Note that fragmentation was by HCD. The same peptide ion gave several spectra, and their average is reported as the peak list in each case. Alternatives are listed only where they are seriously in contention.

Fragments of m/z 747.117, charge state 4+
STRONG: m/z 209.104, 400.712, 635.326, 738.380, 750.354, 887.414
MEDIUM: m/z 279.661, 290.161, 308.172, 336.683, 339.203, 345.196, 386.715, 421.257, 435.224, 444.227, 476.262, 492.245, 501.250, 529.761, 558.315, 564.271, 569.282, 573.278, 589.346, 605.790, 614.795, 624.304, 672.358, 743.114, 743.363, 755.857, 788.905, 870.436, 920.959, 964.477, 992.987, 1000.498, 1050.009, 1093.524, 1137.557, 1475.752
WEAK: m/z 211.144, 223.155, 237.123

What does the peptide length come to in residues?
A total of 27 residues.

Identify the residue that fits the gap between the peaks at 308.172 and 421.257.
The gap amounts to 113.085; the matching residue is leucine or isoleucine (L/I) at residue mass 113.084.

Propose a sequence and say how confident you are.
{"HAVIHNQSNGSTYTPLQHIHN[+0.9840]GQGAFR": 0.99}

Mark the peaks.
209.104 (b2), 211.144 (PL internal), 279.661 (b5²⁺), 290.161 (b3-H2O), 308.172 (b3), 336.683 (b6²⁺), 339.203 (PLQ internal), 400.712 (b7²⁺), 421.257 (b4), 435.224 (b8-H2O²⁺), 444.227 (b8²⁺), 476.262 (PLQH internal), 492.245 (b9-H2O²⁺), 501.250 (b9²⁺), 529.761 (b10²⁺), 558.315 (b5), 564.271 (b11-H2O²⁺), 569.282 (y10²⁺), 573.278 (b11²⁺), 589.346 (PLQHI internal), 614.795 (b12-H2O²⁺), 635.326 (y6), 672.358 (b6), 738.380 (y13²⁺), 750.354 (y7), 755.857 (b14²⁺), 788.905 (y14²⁺), 870.436 (y15²⁺), 920.959 (y16²⁺), 964.477 (y17²⁺), 992.987 (y18²⁺), 1000.498 (y9), 1093.524 (y20²⁺), 1137.557 (y10), 1475.752 (y13)

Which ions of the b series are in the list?
b2, b3, b4, b5, b6, b7, b8, b9, b10, b11 and b14.

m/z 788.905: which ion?
m/z 788.905, ion y14²⁺, the last 14 residues (TPLQHIHNGQGAFR), charge 2+.

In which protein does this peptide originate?
2-oxoglutarate dehydrogenase E1 component (sucA, P0AFG3), residues 627 to 653.

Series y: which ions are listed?
y6, y7, y9, y10, y13, y14, y15, y16, y17, y18 and y20.